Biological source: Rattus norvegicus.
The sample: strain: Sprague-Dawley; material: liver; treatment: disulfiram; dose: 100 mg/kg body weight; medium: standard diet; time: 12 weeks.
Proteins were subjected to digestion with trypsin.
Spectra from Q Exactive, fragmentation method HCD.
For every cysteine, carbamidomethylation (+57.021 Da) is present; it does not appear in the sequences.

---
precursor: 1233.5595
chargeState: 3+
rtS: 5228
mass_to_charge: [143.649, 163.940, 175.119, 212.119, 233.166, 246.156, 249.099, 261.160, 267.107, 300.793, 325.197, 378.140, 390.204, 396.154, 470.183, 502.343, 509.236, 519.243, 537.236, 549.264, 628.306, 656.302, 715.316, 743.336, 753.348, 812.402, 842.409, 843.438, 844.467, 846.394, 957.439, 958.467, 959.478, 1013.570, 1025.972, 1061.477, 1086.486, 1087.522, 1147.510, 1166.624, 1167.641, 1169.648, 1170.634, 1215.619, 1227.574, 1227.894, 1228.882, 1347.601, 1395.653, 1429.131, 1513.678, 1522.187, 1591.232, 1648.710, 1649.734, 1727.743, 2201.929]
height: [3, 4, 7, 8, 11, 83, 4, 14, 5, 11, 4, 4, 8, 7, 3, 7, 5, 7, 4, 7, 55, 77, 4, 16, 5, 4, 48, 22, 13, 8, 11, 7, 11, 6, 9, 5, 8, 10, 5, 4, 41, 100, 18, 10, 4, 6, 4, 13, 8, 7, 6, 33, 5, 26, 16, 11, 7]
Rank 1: FLEEHPGGEEVLREQAGGDATENFEDVGHSTDAR
Estimated confidence: probable
Mods: none | Molecular formula: C155H232N46O60 | Theoretical neutral mass: 3697.6517 Da | Intensity explained: 58% | Bond coverage: 15 of 33
Annotated peaks:
* 175.119 = y(1)
* 233.166 = a(2)
* 246.156 = y(2)
* 249.099 = internal EH-H2O
* 261.160 = b(2)
* 267.107 = internal EH
* 378.140 = internal EEH-H2O
* 390.204 = b(3)
* 396.154 = internal EEH
* 509.236 = internal LEEH
* 519.243 = b(4)
* 549.264 = y(5)
* 628.306 = a(5)
* 656.302 = b(5)
* 743.336 = y(7)
* 753.348 = b(6)
* 842.409 = y(8)
* 957.439 = y(9)
* 1025.972 = b(19)++
* 1061.477 = b(20)++
* 1086.486 = y(10)
* 1227.574 = parent-H2O+++
* 1227.894 = parent-NH3+++
* 1347.601 = y(12)
* 1429.131 = b(26)++
* 1513.678 = y(29)-NH3++
* 1522.187 = y(29)++
* 1648.710 = y(15)